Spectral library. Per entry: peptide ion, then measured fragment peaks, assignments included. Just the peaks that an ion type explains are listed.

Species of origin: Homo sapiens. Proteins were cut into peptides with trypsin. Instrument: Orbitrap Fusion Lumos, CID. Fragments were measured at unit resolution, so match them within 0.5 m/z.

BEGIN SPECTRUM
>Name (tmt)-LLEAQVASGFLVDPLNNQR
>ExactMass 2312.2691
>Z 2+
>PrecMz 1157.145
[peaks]
1. m=456.4;h=29 = b2
2. m=585.5;h=76 = b3
3. m=656.6;h=46 = b4
4. m=724.5;h=76 = y6-NH3
5. m=741.5;h=1000 = y6
6. m=742.4;h=80 = y6 iso1
7. m=784.5;h=144 = b5
8. m=856.5;h=101 = y7
9. m=883.6;h=146 = b6
10. m=954.6;h=124 = b7
11. m=1041.6;h=78 = b8
12. m=1068.6;h=50 = y9
13. m=1080.6;h=23 = b9-H2O
14. m=1098.6;h=35 = b9
15. m=1215.6;h=22 = y10
16. m=1245.7;h=98 = b10
17. m=1246.6;h=18 = b10 iso1
18. m=1272.6;h=65 = y11
19. m=1358.7;h=103 = b11
20. m=1359.6;h=116 = y12
21. m=1360.6;h=20 = y12 iso1
22. m=1430.7;h=138 = y13
23. m=1431.7;h=29 = y13 iso1
24. m=1457.8;h=148 = b12
25. m=1458.7;h=32 = b12 iso1
26. m=1529.7;h=61 = y14
27. m=1554.8;h=22 = b13-H2O
28. m=1572.7;h=703 = b13
29. m=1573.6;h=144 = b13 iso1
30. m=1657.7;h=35 = y15
31. m=1728.7;h=62 = y16
32. m=1970.8;h=29 = y18
END SPECTRUM
Assignment confidence: very high

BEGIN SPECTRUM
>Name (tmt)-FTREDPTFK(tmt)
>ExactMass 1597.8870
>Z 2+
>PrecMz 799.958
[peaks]
1. m=376.2;h=43 = y1
2. m=703.3;h=45 = y4-H2O
3. m=721.3;h=1000 = y4
4. m=722.3;h=154 = y4 iso1
5. m=791.0;h=252 = precursor-H2O^2
6. m=836.3;h=47 = y5
7. m=861.3;h=48 = b5-NH3
8. m=878.3;h=937 = b5
9. m=879.3;h=205 = b5 iso1
END SPECTRUM
Assignment confidence: high